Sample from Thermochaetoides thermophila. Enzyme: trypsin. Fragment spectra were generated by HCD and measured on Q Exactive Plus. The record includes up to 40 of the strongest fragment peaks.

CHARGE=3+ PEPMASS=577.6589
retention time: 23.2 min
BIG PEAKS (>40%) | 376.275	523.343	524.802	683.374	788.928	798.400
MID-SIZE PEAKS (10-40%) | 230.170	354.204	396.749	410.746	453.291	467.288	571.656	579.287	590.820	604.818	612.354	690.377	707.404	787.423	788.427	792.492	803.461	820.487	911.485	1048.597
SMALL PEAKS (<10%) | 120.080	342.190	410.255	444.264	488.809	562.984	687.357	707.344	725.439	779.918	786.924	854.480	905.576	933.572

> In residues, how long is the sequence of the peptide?
Number of residues: 10.

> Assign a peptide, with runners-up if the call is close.
[+229.1629]-RYTGIIDC[+57.0215]FK[+229.1629]
Confidence in the match: 99%

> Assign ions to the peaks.
b7^2+ (524.802) | y3 (683.374) | y4 (798.400) | y2 (523.343) | y1 (376.275) | b5 (820.487) | b5-NH3 (803.461) | b4-NH3 (690.377) | b5^2+ (410.746) | a5 (792.492) | b6^2+ (467.288) | cleaved tag (230.170) | y5 (911.485) | b8^2+ (604.818) | b7 (1048.597) | b4^2+ (354.204) | prec-H2O^3+ (571.656) | b4 (707.404) | immonium F (120.080) | a6 (905.576) | b6 (933.572) | y3^2+ (342.190)